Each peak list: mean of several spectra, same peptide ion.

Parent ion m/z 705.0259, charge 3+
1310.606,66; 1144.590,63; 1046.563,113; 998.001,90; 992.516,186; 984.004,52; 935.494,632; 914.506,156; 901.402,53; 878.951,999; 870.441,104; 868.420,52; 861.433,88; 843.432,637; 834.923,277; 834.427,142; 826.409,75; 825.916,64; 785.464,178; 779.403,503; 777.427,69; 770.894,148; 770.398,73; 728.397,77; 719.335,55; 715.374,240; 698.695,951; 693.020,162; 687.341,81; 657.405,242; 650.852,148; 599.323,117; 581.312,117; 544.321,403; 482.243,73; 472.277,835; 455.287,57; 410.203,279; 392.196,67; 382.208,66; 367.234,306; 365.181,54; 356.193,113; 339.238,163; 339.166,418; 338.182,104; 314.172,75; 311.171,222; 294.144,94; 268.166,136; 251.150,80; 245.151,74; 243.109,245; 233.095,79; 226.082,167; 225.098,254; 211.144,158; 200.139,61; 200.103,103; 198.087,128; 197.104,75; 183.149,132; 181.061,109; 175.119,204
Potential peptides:
#1 Q[Deamidated]NLAQQERTEEQLANIAR	0.98
PTMs: deamidation on Q1; Formula: C86H145N29O33; Calculated monoisotopic mass: 2112.0560 Da
Assignments:
1310.606,66 <b11-18>; 1144.590,63 <y10>; 1046.563,113 <unassigned>; 998.001,90 <unassigned>; 992.516,186 <y17^2+>; 984.004,52 <y17-17^2+>; 935.494,632 <y16^2+>; 914.506,156 <y8>; 901.402,53 <unassigned>; 878.951,999 <y15^2+>; 870.441,104 <y15-17^2+>; 868.420,52 <unassigned>; 861.433,88 <unassigned>; 843.432,637 <y14^2+>; 834.923,277 <y14-17^2+>; 834.427,142 <y14-18^2+>; 826.409,75 <unassigned>; 825.916,64 <unassigned>; 785.464,178 <y7>; 779.403,503 <y13^2+>; 777.427,69 <unassigned>; 770.894,148 <y13-17^2+>; 770.398,73 <y13-18^2+>; 728.397,77 <unassigned>; 719.335,55 <unassigned>; 715.374,240 <y12^2+>; 698.695,951 <unassigned>; 693.020,162 <unassigned>; 687.341,81 <unassigned>; 657.405,242 <y6>; 650.852,148 <y11^2+>; 599.323,117 <unassigned>; 581.312,117 <unassigned>; 544.321,403 <y5>; 482.243,73 <unassigned>; 472.277,835 <unassigned>; 455.287,57 <unassigned>; 410.203,279 <b4-18>; 392.196,67 <unassigned>; 382.208,66 <unassigned>; 367.234,306 <unassigned>; 365.181,54 <unassigned>; 356.193,113 <unassigned>; 339.238,163 <unassigned>; 339.166,418 <b3-18>; 338.182,104 <unassigned>; 314.172,75 <unassigned>; 311.171,222 <unassigned>; 294.144,94 <unassigned>; 268.166,136 <unassigned>; 251.150,80 <unassigned>; 245.151,74 <unassigned>; 243.109,245 <unassigned>; 233.095,79 <unassigned>; 226.082,167 <b2-18>; 225.098,254 <unassigned>; 211.144,158 <unassigned>; 200.139,61 <unassigned>; 200.103,103 <int(AQ)>; 198.087,128 <unassigned>; 197.104,75 <unassigned>; 183.149,132 <unassigned>; 181.061,109 <unassigned>; 175.119,204 <y1>

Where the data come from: This one is from Escherichia coli. Fragmented using HCD.